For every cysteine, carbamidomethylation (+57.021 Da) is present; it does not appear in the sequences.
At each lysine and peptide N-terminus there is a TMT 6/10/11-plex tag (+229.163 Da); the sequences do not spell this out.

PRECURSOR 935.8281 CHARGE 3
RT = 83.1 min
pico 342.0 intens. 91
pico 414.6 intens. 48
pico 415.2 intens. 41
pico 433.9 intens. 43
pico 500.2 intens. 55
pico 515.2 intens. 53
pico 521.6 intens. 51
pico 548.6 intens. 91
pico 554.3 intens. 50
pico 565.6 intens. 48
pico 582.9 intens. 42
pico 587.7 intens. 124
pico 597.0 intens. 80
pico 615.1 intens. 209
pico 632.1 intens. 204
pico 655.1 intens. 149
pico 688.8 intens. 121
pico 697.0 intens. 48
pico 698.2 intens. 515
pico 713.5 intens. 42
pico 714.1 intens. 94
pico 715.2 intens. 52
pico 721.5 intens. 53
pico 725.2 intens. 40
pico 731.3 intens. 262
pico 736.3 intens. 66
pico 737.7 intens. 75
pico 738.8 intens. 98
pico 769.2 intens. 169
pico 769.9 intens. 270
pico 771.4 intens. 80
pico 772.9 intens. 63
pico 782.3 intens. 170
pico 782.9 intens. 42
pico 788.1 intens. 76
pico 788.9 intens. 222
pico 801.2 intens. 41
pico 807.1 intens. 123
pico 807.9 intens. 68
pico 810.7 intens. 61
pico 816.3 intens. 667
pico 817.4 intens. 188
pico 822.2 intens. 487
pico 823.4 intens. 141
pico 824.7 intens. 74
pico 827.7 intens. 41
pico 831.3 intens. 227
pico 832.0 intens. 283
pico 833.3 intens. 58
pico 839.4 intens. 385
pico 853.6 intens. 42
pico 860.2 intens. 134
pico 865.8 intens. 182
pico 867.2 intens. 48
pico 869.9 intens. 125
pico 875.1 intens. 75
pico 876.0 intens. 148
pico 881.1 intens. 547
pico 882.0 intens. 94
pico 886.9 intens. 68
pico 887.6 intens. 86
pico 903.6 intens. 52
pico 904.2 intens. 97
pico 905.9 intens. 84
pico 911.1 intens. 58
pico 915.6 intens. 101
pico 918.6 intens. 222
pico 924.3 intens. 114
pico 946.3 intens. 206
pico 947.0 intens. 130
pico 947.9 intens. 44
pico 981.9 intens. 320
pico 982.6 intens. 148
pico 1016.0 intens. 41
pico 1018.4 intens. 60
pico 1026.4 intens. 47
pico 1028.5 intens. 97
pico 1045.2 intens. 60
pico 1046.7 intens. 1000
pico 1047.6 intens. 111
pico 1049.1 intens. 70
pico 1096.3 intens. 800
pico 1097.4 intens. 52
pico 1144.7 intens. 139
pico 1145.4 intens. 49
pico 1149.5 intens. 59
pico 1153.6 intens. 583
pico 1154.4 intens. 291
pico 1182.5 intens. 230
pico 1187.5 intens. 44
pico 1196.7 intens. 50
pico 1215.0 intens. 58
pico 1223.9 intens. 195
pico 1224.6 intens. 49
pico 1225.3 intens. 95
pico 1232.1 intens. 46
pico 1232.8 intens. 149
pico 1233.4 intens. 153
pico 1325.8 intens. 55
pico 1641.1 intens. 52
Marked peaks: 342.0 y2 | 500.2 y4 | 615.1 y5 | 632.1 b8²⁺ | 655.1 b15³⁺ | 688.8 b9²⁺ | 698.2 b16³⁺ | 714.1 y6 | 715.2 y6 M+1 | 731.3 b17³⁺ | 738.8 b10²⁺ | 782.3 b11²⁺ | 822.2 b20³⁺ or y21³⁺ | 881.1 b13²⁺ | 947.0 b14²⁺ | 981.9 b15²⁺ | 1046.7 b16²⁺ | 1096.3 b17²⁺ | 1144.7 b18-H2O²⁺ or y10 | 1153.6 b18²⁺ | 1182.5 b19²⁺ | 1196.7 y20²⁺ | 1223.9 b20-H2O²⁺ or y21-NH3²⁺ | 1232.1 y21²⁺
Best hit: LAGKPTHVNVSVVMAEVDGTCY
How sure: 0.99
Formula: C117[13C]8H203N29[15N]2O37S2 | Calculated mass: 2804.4607 Da | Cleavages seen: 14 of 21 | From protein: Isoform 1 of Immunoglobulin heavy constant alpha 1 (IGHA1, P01876-1) | Protein's organism: Homo sapiens | Residues whose order the peaks leave open: G3-V8, C21-Y22

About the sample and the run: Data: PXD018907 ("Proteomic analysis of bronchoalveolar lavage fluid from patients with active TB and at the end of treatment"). The material is from Homo sapiens. The sample: material: bronchoalveolar lavage fluid supernatant; mixed groups: active TB pretreatment and end of treatment in one TMT set; extract: albumin and IgG depleted, C18 StageTip fractionated peptides; fraction: fraction 10. The peptides come from proteins digested with trypsin. Mass spectrometer: Orbitrap Fusion Lumos. Fragmentation method: CID. Low-resolution MS/MS; allow 0.5 m/z on fragment masses.